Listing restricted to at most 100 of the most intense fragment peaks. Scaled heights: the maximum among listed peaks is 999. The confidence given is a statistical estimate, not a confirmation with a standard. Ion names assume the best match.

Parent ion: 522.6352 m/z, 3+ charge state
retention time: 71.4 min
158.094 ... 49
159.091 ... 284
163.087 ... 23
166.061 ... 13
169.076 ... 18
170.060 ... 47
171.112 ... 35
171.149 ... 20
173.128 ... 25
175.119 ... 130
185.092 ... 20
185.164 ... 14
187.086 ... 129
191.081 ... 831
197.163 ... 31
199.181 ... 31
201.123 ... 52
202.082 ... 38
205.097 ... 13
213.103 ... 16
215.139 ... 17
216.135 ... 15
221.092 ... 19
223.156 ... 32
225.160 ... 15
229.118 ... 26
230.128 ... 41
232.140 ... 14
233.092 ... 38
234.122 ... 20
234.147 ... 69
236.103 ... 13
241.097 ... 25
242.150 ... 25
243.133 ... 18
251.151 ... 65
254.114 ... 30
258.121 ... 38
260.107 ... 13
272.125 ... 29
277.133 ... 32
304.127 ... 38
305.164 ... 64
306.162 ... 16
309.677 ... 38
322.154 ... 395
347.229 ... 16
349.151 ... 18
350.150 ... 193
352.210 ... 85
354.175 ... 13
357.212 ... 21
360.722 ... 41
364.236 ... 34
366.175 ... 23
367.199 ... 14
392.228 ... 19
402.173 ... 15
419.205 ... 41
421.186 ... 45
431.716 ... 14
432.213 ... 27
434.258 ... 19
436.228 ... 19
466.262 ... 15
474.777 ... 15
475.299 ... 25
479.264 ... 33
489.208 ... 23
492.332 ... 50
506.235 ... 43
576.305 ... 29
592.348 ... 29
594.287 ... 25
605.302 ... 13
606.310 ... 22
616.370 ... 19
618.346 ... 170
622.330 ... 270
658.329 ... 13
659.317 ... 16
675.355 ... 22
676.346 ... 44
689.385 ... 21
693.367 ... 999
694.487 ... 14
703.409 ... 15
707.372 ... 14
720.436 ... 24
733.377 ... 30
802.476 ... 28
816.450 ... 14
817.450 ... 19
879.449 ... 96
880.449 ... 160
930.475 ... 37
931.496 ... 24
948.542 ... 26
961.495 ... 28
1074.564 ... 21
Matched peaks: y2 (234.147), y3 (347.229), y4 (434.258), y6 (618.346), y6++ (309.677), y7 (733.377), y9 (961.495), y10 (1074.564), y11++ (606.310), b4 (492.332), b6 (720.436), b6++ (360.722), b8 (948.542), b8++ (474.777), y2-H2O (216.135), b2-NH3 (225.160), b4-NH3 (475.299), b6-NH3 (703.409), b6-NH3++ (352.210), b8-NH3++ (466.262)
Candidates:
* KIIHIDIDPSSISK	probable
Modified residues: none
Precursor error: +0.8 ppm
Intensity explained: 12%
Bond coverage: 9 of 13
Protein match: Acetolactate synthase (ilvI, Q1LPX9)
Protein positions: 315-328
Protein's organism: Cupriavidus metallidurans
Precursor neutral mass: 1564.884 Da

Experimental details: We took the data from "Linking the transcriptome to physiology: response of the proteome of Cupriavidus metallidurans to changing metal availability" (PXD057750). The specimen is from Cupriavidus metallidurans CH34. Conditions of this sample: medium: Tris-buffered mineral salt medium with sodium gluconate. Enzymatic digestion was performed using trypsin. How were the spectra acquired? On Orbitrap Exploris 480, using HCD.